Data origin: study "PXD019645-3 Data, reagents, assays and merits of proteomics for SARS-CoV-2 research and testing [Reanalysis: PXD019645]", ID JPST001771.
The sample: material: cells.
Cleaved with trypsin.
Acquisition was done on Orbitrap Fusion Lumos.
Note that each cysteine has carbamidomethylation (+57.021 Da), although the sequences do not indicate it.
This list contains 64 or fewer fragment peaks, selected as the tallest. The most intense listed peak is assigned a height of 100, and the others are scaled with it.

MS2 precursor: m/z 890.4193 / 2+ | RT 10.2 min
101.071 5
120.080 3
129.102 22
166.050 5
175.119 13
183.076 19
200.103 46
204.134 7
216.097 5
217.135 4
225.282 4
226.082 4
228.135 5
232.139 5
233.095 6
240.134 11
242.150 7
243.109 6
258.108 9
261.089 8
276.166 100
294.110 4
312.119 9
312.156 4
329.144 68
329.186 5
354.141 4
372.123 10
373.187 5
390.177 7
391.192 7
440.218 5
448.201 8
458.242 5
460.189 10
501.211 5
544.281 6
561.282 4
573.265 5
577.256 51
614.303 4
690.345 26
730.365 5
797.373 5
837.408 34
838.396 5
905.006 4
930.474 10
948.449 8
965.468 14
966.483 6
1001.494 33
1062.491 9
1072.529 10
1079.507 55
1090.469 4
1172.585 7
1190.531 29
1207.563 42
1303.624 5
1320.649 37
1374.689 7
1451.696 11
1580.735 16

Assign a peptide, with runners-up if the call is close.
AQEMLQNQFIGEDTR
Confidence: 99%
Other contenders: none

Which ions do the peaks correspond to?
Imm-Q (101.071) | Imm-F (120.080) | y1 (175.119) | b2-NH3 (183.076) | b2 (200.103) | internal EM-CO (233.095) | internal LQ (242.150) | internal QN (243.109) | internal QE (258.108) | internal EM (261.089) | y2 (276.166) | b3-NH3 (312.119) | b3 (329.144) | y3-H2O (373.187) | internal NQF (390.177) | y3 (391.192) | b4 (460.189) | b5 (573.265) | y5 (577.256) | y6 (690.345) | y7 (837.408) | y8-NH3 (948.449) | y8 (965.468) | y9-NH3 (1062.491) | y9 (1079.507) | y10-NH3 (1190.531) | y10 (1207.563) | y11-NH3 (1303.624) | y11 (1320.649) | y12 (1451.696) | y13 (1580.735)

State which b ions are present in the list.
b2, b3, b4 and b5.

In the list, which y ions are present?
y1, y2, y3, y5, y6, y7, y8, y9, y10, y11, y12 and y13.

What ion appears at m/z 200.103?
Ion: b2. m/z: 200.103. Corresponds to the first 2 residues (AQ), charge 1+.

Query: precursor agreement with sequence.
We calculate m/z 890.4202, so the error is -1.0 ppm.